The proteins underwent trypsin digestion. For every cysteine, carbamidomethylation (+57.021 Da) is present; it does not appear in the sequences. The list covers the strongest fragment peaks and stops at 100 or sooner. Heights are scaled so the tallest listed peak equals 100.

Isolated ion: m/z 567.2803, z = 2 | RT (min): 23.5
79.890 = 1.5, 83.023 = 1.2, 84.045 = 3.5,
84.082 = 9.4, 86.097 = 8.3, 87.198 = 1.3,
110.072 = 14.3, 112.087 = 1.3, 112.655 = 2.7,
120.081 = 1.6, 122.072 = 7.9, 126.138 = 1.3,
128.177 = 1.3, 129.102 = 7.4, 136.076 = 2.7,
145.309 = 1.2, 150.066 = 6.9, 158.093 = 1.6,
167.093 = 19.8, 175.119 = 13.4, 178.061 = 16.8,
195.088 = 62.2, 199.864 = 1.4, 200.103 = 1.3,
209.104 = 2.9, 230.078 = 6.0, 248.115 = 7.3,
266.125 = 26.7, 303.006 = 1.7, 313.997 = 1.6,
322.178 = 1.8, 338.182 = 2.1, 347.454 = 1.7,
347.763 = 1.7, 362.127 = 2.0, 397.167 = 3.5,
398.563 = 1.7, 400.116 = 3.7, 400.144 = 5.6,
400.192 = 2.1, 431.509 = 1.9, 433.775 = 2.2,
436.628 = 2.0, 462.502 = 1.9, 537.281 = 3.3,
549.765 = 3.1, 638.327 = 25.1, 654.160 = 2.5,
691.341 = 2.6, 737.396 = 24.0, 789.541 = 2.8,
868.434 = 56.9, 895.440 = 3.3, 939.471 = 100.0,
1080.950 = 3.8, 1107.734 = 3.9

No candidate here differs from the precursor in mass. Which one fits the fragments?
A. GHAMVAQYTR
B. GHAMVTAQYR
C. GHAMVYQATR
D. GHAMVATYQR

The answer is B, GHAMVTAQYR. Matched b and y fragment ions: 8 for A, 10 for B, 8 for C and 8 for D.

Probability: 0.99
Marked peaks:
* 84.045 = immonium Q-NH3
* 110.072 = immonium H
* 112.087 = immonium R-NH3
* 136.076 = immonium Y
* 158.093 = y1-NH3
* 167.093 = a2
* 175.119 = y1
* 195.088 = b2
* 200.103 = int. AQ
* 209.104 = int. HA
* 248.115 = b3-H2O
* 266.125 = b3
* 338.182 = y2
* 397.167 = b4
* 537.281 = y4
* 638.327 = y5
* 737.396 = y6
* 868.434 = y7
* 939.471 = y8